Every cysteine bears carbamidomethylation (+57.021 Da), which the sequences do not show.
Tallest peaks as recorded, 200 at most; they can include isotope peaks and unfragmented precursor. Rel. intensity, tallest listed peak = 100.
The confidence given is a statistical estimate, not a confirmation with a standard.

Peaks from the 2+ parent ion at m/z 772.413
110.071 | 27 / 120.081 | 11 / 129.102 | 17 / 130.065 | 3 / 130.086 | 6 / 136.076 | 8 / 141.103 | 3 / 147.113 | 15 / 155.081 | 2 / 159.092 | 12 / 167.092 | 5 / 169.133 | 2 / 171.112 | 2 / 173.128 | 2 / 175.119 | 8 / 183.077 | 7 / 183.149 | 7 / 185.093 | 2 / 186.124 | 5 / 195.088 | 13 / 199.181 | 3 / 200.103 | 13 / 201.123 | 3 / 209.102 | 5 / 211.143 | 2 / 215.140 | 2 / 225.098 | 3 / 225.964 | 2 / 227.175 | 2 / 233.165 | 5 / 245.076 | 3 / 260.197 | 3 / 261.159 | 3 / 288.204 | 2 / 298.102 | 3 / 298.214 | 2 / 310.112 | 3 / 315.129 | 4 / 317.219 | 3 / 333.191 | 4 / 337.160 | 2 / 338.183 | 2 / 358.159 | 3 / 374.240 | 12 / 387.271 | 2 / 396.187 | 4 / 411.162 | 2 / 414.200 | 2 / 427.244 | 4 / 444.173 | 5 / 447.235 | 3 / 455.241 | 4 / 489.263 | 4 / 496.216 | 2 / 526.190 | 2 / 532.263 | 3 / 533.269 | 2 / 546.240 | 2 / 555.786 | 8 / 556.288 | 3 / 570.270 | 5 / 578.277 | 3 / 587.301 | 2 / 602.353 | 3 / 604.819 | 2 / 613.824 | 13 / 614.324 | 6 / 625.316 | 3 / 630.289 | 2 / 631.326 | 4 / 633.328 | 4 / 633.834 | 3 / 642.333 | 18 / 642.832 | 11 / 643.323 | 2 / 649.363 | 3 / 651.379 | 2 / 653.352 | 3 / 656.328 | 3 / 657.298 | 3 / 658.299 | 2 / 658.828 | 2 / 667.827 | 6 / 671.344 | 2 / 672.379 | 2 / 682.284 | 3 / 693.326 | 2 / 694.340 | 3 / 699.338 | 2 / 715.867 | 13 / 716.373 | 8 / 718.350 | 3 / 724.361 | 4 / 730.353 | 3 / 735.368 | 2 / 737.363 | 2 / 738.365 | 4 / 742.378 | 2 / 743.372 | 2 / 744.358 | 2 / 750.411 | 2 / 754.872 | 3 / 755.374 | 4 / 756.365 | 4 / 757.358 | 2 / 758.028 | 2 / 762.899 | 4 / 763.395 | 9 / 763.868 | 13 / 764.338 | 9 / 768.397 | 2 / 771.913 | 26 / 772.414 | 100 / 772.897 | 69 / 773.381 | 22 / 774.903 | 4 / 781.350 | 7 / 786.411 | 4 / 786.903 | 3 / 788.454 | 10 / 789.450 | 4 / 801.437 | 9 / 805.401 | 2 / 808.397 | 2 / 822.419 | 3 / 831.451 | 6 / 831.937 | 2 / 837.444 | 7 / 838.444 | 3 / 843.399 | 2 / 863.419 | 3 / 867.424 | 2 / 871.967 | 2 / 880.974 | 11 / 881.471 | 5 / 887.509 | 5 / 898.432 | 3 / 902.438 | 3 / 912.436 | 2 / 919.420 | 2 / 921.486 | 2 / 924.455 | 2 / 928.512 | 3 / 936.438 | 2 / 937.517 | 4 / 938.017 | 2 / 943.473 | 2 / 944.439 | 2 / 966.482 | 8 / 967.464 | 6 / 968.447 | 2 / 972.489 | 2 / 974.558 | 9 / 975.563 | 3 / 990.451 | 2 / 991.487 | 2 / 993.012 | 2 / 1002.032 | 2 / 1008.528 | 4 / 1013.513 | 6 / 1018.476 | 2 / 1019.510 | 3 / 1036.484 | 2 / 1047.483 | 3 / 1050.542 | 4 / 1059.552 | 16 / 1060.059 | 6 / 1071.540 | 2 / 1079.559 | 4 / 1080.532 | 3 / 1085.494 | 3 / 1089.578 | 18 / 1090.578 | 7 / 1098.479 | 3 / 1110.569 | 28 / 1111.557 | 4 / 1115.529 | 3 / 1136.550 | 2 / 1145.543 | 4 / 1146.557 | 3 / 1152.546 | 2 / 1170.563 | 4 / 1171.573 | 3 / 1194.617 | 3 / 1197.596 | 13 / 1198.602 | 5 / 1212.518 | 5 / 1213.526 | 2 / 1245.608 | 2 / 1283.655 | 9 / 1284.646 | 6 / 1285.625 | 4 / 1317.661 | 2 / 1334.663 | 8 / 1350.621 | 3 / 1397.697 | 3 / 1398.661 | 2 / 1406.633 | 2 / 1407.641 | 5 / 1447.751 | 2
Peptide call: LFGHDSVSVLDGGLK
Confidence: 99%
Modified residues: none; Molecular formula: C69H110N18O22; Monoisotopic mass: 1542.8042 Da; Explained intensity: 36%; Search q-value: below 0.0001; Order taken from the database: none
Ion assignments: imm. H = 110.071, imm. F = 120.081, y1-H2O = 129.102, y1-NH3 = 130.086, y1 = 147.113, a2 = 233.165, y2 = 260.197, b2 = 261.159, internal GHD = 310.112, y3 = 317.219, y4 = 374.240, a4 = 427.244, b4 = 455.241, y5 = 489.263, b5 = 570.270, y6 = 602.353, y12-H2O^2 = 604.819, y12^2 = 613.824, y12^2 isotope = 614.324, y13-H2O^2 = 633.328, y13-H2O^2 isotope = 633.834, y13^2 = 642.333, y13^2 isotope = 642.832, b6 = 657.298, b6 isotope = 658.299, y14^2 = 715.867, y14^2 isotope = 716.373, b7-H2O = 738.365, b7 = 756.365, p-H2O^2 = 763.395, p^2 = 772.414, y8 = 788.454, y8 isotope = 789.450, b8 = 843.399, y9 = 887.509, b9-H2O = 924.455, y10 = 974.558, y10 isotope = 975.563, y11 = 1089.578, y11 isotope = 1090.578, b11 = 1170.563, b11 isotope = 1171.573, y13 = 1283.655, b14 = 1397.697
Likely interfering peptide: HGTDDGVVWMNWK/2 at m/z 772.85, with b2 = 195.088, y2 = 333.191, b4 = 411.162, y3 = 447.235, b5 = 526.190, y4 = 578.277, b7 = 682.284, b8 = 781.350, y6 = 863.419, y8 = 1019.510, b11 = 1212.518, y11 = 1350.621, y12 = 1407.641

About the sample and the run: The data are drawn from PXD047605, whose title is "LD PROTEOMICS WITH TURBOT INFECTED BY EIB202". The sample was obtained from Scophthalmus maximus. Sample conditions: material: liver lipid droplets; time: 48 hours post-injection; treatment: PBS injection (control). For digestion, trypsin was used. MS instrument: Q Exactive HF | fragmentation: HCD.